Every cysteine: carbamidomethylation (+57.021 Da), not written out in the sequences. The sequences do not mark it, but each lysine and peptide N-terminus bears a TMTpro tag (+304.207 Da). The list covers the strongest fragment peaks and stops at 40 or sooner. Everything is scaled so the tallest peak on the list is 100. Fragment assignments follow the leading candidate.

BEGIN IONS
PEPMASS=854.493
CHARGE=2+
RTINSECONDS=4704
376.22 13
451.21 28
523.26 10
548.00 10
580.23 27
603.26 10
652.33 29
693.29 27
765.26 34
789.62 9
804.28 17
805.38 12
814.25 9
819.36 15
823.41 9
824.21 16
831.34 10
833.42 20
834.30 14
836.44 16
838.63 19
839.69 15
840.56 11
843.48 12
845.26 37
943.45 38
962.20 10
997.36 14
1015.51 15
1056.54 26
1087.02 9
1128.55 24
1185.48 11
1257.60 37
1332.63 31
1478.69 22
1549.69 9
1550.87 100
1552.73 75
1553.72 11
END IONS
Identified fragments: 376.22 (b1), 451.21 (y1), 523.26 (b2), 580.23 (y2), 652.33 (b3), 693.29 (y3), 765.26 (b4), 845.26 (parent-H2O²⁺), 943.45 (y5), 997.36 (b6-H2O), 1015.51 (b6), 1056.54 (y6), 1128.55 (b7), 1185.48 (y7), 1257.60 (b8), 1332.63 (y8)
What it could be: {"AFELSYLEK": "firm"}
Mods: only the fixed ones | Calculated monoisotopic mass: 1706.9740 Da | Explained intensity: 47% | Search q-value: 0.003 | Organism: Homo sapiens | Observed mass: 1706.971 Da

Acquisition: Sample source (organism): Homo sapiens. The digesting enzyme was trypsin. Mass spectrometer: Orbitrap Fusion Lumos. Fragmentation method: CID. MS2 resolution: low (0.5 m/z tolerance).